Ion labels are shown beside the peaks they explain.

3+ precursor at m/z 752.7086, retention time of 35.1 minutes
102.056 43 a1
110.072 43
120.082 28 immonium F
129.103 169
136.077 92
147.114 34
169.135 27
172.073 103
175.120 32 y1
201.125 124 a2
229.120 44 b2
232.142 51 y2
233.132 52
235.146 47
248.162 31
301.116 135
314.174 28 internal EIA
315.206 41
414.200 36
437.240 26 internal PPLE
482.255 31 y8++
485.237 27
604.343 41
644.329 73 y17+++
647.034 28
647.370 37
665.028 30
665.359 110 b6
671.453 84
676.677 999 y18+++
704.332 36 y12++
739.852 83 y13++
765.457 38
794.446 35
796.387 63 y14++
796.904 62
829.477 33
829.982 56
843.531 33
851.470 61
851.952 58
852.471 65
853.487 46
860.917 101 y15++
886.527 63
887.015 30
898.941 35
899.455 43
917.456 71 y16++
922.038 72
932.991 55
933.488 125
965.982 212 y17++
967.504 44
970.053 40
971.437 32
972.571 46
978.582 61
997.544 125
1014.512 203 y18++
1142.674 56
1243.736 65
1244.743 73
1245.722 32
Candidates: {"EVPPLEIAGEEEGRLFEEGR": "highly likely"}
Elemental formula: C98H154N26O35
Intensity explained: 48%
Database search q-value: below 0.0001
Source protein: Acyl-CoA hydrolase (DEACI_0894, A0A8S0WEL1)
Species: Acididesulfobacillus acetoxydans
Precursor neutral mass: 2255.104 Da
Stretches of unproven order: E1-V2, G9-E12, G13-E18
Likely interfering peptide: NGELALEATLTGIETAPVKVTK/3 at m/z 752.43, with y1 147.11, b2 172.07, y2 248.16, b3 301.12, b4 414.20, b5 485.24, y6 671.45, y8 843.53, b9 899.46, y9 972.57, y12 1243.74

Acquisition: In terms of species, the sample is from Acididesulfobacillus acetoxydans. Sample conditions: strain: DSM 29876; material: cells; medium: anoxic basal medium with glycerol and yeast extract; time: mid-exponential phase; treatment: nitrate as electron acceptor (20 mM nitrate). Protein digestion was performed with trypsin. The instrument was Orbitrap Exploris 480, and the fragmentation method was HCD.